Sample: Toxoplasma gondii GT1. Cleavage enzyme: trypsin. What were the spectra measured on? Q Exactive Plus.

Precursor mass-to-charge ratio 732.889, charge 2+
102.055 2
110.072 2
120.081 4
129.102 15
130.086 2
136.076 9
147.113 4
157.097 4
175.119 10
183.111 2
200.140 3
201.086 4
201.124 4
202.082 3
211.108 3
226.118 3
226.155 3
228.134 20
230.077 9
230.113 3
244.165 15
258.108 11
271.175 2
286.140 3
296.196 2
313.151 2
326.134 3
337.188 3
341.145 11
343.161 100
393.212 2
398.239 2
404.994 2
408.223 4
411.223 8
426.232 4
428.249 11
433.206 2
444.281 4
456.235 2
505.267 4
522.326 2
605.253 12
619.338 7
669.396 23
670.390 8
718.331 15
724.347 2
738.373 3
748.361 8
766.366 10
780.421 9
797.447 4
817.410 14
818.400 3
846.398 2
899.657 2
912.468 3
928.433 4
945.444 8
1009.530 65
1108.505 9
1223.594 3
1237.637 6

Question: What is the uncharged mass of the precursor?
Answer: 1463.763 Da. Working: subtract the proton mass 1.00728 from the m/z, then multiply by 2.

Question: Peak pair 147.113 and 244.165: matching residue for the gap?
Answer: The gap amounts to 97.052; the matching residue is proline (P) at residue mass 97.053.

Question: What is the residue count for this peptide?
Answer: Number of residues: 14.

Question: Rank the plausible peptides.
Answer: INDLPDQPGASLPK (firm)

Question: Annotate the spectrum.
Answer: 129.102 is y1-H2O; 130.086 is y1-NH3; 147.113 is y1; 183.111 is int. SL-H2O; 200.140 is a2; 201.124 is int. SL; 202.082 is int. ND-CO; 211.108 is b2-NH3; 226.118 is int. QP; 226.155 is y2-H2O; 228.134 is b2; 230.077 is int. ND; 244.165 is y2; 313.151 is int. PGAS; 326.134 is b3-NH3; 341.145 is int. PDQ; 343.161 is b3; 426.232 is int. PGASL; 444.281 is y4; 505.267 is y10 2+; 669.396 is y7; 780.421 is y8-NH3; 797.447 is y8; 912.468 is y9; 1009.530 is y10; 1237.637 is y12

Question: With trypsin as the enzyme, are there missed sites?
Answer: No missed cleavages.